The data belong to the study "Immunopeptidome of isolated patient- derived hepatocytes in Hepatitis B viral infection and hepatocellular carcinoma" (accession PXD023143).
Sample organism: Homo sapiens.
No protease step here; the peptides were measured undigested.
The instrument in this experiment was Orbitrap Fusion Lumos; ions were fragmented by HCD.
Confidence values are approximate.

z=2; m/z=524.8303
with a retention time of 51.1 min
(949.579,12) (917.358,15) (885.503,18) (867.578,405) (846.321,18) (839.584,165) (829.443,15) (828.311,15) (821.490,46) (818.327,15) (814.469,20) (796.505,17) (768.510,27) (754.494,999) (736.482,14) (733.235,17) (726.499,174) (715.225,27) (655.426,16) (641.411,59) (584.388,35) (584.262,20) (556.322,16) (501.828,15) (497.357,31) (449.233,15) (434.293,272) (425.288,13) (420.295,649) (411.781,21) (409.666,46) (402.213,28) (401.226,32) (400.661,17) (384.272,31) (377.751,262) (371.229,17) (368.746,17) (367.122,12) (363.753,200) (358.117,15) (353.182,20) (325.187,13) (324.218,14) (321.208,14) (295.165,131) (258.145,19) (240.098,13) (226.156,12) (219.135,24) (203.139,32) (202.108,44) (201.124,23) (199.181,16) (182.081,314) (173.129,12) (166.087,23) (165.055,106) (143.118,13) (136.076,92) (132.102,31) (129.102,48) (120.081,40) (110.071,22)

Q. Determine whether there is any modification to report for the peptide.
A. No, none to report.

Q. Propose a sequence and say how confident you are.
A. VKRISGLIY (secure)

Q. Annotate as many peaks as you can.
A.
ion	m/z
b7	754.49
b8	867.58
y1	182.08
b8²⁺	434.29
b7²⁺	377.75
a7	726.50
a8	839.58
y2	295.17
Y immonium	136.08
b6	641.41
y7	821.49
b5	584.39
b3	384.27
b4	497.36
int IS	201.12
int ISG	258.15
b7-H2O²⁺	368.75
int ISGL	371.23
b6²⁺	321.21
b7-H2O	736.48
b8-H2O²⁺	425.29
y8	949.58
int IS-CO	173.13

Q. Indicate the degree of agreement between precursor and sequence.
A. +1.9 ppm, based on a calculated m/z of 524.8293.

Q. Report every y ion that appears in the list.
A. y1, y2, y7 and y8.